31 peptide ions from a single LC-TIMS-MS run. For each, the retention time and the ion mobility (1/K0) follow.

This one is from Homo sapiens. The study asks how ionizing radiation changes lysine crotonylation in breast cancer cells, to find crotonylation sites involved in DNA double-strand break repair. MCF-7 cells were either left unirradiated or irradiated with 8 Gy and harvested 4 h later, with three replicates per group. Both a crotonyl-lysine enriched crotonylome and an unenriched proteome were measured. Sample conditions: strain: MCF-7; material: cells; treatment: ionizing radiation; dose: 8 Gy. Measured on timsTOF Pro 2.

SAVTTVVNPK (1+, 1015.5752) RT 10.3 min; 1/K0 = 1.118
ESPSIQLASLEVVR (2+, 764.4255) RT 55.6 min; 1/K0 = 1.028
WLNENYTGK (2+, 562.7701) RT 16.9 min; 1/K0 = 0.891
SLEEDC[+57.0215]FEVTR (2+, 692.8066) RT 28.0 min; 1/K0 = 0.972
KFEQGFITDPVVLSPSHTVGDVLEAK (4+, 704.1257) RT 62.9 min; 1/K0 = 0.933
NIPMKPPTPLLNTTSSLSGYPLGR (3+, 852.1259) RT 62.6 min; 1/K0 = 0.956
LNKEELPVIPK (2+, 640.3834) RT 24.6 min; 1/K0 = 0.980
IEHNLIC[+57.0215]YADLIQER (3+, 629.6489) RT 51.6 min; 1/K0 = 0.864
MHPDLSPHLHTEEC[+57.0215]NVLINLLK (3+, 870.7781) RT 57.1 min; 1/K0 = 1.002
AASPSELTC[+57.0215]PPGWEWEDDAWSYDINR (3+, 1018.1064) RT 75.6 min; 1/K0 = 1.022
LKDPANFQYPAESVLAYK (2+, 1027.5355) RT 48.9 min; 1/K0 = 1.193
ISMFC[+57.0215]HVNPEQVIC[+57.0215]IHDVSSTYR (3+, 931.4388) RT 54.4 min; 1/K0 = 1.071
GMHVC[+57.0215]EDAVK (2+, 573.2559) RT 6.5 min; 1/K0 = 0.880
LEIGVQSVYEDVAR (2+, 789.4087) RT 54.3 min; 1/K0 = 1.042
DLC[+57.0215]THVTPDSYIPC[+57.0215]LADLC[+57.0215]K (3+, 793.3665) RT 66.2 min; 1/K0 = 0.947
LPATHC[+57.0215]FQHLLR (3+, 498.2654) RT 23.4 min; 1/K0 = 0.819
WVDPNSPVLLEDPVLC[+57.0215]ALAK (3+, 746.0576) RT 83.5 min; 1/K0 = 0.965
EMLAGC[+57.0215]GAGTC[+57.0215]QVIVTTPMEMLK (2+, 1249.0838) RT 70.6 min; 1/K0 = 1.329
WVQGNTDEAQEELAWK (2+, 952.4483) RT 39.9 min; 1/K0 = 1.137
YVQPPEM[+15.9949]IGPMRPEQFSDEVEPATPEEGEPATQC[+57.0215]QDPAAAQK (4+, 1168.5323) RT 49.0 min; 1/K0 = 1.236
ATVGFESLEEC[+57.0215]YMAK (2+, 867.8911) RT 52.0 min; 1/K0 = 1.139
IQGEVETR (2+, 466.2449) RT 3.2 min; 1/K0 = 0.813
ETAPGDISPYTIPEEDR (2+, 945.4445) RT 39.9 min; 1/K0 = 1.126
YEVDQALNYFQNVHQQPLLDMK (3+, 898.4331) RT 69.8 min; 1/K0 = 1.012
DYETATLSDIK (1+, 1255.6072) RT 32.3 min; 1/K0 = 1.278
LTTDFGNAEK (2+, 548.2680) RT 13.1 min; 1/K0 = 0.863
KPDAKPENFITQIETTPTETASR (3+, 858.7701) RT 38.1 min; 1/K0 = 0.949
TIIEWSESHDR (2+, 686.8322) RT 20.2 min; 1/K0 = 1.000
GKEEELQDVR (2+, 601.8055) RT 6.4 min; 1/K0 = 0.916
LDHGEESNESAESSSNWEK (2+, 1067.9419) RT 8.0 min; 1/K0 = 1.157
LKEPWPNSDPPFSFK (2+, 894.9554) RT 49.6 min; 1/K0 = 1.124